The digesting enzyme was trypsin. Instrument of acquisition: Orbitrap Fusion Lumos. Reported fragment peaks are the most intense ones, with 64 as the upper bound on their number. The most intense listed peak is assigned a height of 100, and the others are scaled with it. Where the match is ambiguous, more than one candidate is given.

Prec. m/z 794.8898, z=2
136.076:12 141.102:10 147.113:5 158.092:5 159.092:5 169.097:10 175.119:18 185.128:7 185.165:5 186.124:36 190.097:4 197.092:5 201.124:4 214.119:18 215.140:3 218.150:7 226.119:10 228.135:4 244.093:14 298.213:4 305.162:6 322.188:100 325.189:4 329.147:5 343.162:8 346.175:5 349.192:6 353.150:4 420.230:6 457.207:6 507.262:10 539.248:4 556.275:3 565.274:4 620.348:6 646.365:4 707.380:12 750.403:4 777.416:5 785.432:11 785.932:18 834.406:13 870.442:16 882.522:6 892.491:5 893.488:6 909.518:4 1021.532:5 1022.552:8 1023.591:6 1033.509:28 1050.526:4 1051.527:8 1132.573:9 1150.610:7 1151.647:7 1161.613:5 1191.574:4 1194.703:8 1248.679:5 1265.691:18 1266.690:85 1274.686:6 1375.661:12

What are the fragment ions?
- 147.113: y1
- 218.150: y2
- 349.192: y3
- 420.230: y4
- 507.262: y5
- 620.348: y6
- 707.380: y7
- 870.442: y8
- 1033.509: y9
- 1132.573: y10
- 1375.661: y12
- 214.119: b2
- 329.147: b3
- 457.207: b4
- 556.275: b5
- 201.124: y2-NH3
- 197.092: b2-NH3
- 539.248: b5-NH3
- 186.124: a2
- 343.162: internal-VDQ
- 136.076: Imm-Y

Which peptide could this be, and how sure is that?
NVDQVYYSISAMAK, very strong

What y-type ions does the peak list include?
y1, y2, y3, y4, y5, y6, y7, y8, y9, y10 and y12.

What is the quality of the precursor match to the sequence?
m/z calculated: 794.8874. Resulting error: +3.0 ppm.

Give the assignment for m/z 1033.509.
The ion y9 gives the peak at m/z 1033.509; it corresponds to the last 9 residues (YYSISAMAK), charge 1+.